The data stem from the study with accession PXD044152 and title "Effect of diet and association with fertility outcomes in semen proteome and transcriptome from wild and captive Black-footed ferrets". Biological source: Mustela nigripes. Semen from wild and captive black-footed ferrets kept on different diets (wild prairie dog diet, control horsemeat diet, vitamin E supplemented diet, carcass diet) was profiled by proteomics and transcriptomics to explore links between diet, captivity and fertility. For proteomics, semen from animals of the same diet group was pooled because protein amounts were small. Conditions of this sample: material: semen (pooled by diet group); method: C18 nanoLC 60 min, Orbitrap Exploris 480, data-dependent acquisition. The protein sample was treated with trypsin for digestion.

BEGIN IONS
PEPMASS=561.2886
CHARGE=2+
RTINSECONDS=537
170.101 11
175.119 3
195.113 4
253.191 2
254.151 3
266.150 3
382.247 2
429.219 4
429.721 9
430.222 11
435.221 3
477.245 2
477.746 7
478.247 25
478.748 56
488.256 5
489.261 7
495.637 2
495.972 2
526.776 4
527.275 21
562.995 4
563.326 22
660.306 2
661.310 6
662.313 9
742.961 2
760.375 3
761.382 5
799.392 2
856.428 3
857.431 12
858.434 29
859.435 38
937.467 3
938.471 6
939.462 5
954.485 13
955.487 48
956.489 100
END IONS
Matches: {"APPPVGDQAGGR": "likely, 70%"}
Peak identities: 175.12 = y1, 266.15 = b3, 477.25 = y10++, 488.26 = y5, 660.31 = y7, 856.43 = y9